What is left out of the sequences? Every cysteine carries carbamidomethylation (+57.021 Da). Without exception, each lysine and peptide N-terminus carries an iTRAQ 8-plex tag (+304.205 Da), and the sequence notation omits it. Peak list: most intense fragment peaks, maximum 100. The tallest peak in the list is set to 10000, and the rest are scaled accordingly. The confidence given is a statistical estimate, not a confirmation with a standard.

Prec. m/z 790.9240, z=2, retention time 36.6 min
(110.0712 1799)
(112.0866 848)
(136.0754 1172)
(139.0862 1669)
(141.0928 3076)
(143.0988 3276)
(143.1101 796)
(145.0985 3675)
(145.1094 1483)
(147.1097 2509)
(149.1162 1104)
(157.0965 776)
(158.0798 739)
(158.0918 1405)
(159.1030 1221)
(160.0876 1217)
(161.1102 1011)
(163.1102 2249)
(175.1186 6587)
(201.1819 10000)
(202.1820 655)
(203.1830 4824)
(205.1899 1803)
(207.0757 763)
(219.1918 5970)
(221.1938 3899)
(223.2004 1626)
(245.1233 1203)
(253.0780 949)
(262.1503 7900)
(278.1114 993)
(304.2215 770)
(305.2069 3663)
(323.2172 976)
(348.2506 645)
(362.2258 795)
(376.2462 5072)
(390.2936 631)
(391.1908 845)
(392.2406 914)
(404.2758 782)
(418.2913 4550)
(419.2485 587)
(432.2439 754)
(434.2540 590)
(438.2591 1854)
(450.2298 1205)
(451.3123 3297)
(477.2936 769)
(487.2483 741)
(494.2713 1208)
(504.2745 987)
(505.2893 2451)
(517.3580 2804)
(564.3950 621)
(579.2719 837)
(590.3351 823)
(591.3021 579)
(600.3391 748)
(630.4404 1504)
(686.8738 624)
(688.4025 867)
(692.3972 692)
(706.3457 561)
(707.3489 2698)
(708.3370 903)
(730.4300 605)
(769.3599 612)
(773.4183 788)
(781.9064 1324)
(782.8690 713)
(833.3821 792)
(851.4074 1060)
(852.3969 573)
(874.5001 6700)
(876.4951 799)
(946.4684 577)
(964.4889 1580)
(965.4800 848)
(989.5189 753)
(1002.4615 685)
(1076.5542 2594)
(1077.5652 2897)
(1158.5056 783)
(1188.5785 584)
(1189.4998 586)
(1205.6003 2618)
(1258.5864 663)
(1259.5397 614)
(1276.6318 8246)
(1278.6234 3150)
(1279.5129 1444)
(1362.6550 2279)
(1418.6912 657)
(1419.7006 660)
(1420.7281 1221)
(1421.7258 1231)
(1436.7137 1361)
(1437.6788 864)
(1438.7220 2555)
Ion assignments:
  175.1186 y1 +R
  262.1503 y2 +S
  391.1908 y3 +E
  504.2745 y4 +L
  874.5001 y8
  989.5189 y9 +D
  1076.5542 y10 +S
  1205.6003 y11 +E
  376.2462 b1 +A
  505.2893 b2 +E
  707.3489 b4 +SD
  851.4074 b6 +GS
  964.4889 b7 +L
  1077.5652 b8 +L
  158.0918 y1-NH3
  245.1233 y2-NH3
  487.2483 y4-NH3
  600.3391 y5-NH3
  1188.5785 y11-NH3
  833.3821 b6-H2O
  946.4684 b7-H2O
  348.2506 a1
  477.2936 a2
  781.9064 prec-H2O++
  112.0866 immonium R-NH3
Interpretation: AESDGSLLLESR
Posterior probability: 0.99
Modified residues: only the fixed ones
Chemical formula: C59[13C]7H113N18[15N]O25
Calculated monoisotopic mass: 1579.8360 Da
Cleavages seen: 10 of 11
Precursor neutral mass: 1579.833 Da

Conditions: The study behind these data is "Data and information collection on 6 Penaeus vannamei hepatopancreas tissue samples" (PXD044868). This one is from Penaeus vannamei. Experimental condition: material: hepatopancreas; treatment: white spot syndrome virus infection; time: 12 h post infection. The digesting enzyme was trypsin. The measurements were made on Q Exactive HF.